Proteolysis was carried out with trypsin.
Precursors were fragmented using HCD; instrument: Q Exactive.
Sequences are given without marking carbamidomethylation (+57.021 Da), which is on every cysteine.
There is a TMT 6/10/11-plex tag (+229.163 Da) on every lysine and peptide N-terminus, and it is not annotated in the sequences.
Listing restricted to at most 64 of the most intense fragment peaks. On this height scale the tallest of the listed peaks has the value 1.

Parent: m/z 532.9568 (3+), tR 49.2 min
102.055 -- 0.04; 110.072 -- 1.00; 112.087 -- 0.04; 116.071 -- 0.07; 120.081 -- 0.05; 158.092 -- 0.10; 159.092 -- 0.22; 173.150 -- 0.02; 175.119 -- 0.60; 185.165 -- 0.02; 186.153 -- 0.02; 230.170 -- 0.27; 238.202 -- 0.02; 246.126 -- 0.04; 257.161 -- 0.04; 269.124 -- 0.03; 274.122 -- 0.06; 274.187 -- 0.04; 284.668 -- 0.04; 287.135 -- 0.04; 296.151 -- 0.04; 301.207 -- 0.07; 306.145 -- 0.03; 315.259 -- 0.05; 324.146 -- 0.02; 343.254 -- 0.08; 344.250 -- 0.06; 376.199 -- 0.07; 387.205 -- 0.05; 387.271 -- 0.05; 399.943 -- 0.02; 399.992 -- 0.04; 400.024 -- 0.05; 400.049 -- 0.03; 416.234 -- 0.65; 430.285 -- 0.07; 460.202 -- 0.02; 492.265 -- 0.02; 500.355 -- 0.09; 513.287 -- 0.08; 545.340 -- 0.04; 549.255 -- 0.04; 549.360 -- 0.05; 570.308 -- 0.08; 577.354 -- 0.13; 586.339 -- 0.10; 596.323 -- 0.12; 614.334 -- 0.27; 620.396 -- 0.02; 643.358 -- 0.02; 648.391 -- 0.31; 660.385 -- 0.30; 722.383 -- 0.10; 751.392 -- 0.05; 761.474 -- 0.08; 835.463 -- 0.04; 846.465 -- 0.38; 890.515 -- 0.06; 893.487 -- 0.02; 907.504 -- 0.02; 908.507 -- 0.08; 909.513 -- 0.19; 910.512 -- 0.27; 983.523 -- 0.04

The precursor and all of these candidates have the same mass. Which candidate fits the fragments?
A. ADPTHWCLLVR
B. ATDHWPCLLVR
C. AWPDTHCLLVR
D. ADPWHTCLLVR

A
Matching the b and y ions to the spectrum gives 15 for A, 7 for B, 7 for C and 9 for D.

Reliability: 99%
Matched peaks:
H immonium	110.072
b2	416.234
y1	175.119
y6	846.465
y5	660.385
cleaved tag	230.170
b4	614.334
W immonium	159.092
b4-H2O	596.323
a4	586.339
y1-NH3	158.092
y4	500.355
b3	513.287
b1	301.207
b5++	376.199
int. CL	274.122
y3	387.271
b5	751.392
int. CLL	387.205
b7++	549.255
R-NH3 immonium	112.087
y7	983.523
y2	274.187
y2-NH3	257.161
int. CL-CO	246.126
int. HW-CO	296.151
y5-NH3	643.358
y7++	492.265
int. HW	324.146
int. WCL	460.202